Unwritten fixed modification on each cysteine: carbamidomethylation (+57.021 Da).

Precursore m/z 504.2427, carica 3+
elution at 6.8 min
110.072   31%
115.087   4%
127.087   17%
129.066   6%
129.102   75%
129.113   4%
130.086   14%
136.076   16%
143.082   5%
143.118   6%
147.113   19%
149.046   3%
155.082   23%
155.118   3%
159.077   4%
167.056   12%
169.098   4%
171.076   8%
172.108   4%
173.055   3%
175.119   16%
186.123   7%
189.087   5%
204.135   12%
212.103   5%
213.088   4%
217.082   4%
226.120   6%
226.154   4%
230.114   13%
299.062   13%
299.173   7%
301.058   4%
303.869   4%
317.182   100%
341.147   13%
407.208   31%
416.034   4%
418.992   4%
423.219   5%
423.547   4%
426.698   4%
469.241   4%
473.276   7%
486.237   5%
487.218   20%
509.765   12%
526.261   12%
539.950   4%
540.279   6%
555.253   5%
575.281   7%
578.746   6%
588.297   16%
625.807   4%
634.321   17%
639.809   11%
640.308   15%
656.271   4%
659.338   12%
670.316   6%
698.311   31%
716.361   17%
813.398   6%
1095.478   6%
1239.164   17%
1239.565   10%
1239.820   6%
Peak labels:
m/z 147.11: y1 +K
m/z 204.14: y2 +G
m/z 317.18: y3 +P(ox)
m/z 473.28: y5 +GV
m/z 588.30: y6 +D
m/z 659.34: y7 +A
m/z 716.36: y8 +G
m/z 813.40: y9 +P
m/z 407.21: y9²⁺
m/z 173.06: b2 +GD
m/z 487.22: b5 +KGE
m/z 698.31: b8 +PGG
m/z 426.70: b10²⁺ +PG
m/z 1095.48: b13 +ADG
m/z 129.10: y1-H2O
m/z 130.09: y1-NH3
m/z 186.12: y2-H2O
m/z 299.17: y3-H2O
m/z 341.15: b4-NH3
m/z 171.08: b4-NH3²⁺
m/z 670.32: a8
m/z 127.09: int(PG-CO)
m/z 129.07: int(GA)
m/z 155.08: int(PG)
m/z 212.10: int(PGG)
m/z 226.12: int(PGA)
Likeliest peptide: GDKGEPGGPGADGVP(ox)GK [90%]
Precursor mass error: +0.2 ppm
Explained intensity: 59%
Backbone bonds with an ion: 11 of 16
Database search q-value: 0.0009
From protein: Collagen alpha-1(III) chain (COL3A1, P02461)
Position in protein: 741-757
Taxon: Homo sapiens
Precursor neutral mass: 1509.706 Da
Residues whose order the peaks leave open: G1-D2, K3-E5, P6-G8

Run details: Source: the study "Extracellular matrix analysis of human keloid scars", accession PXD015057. The specimen is from Homo sapiens. Protease: trypsin. Measurements were performed with Q Exactive as the instrument.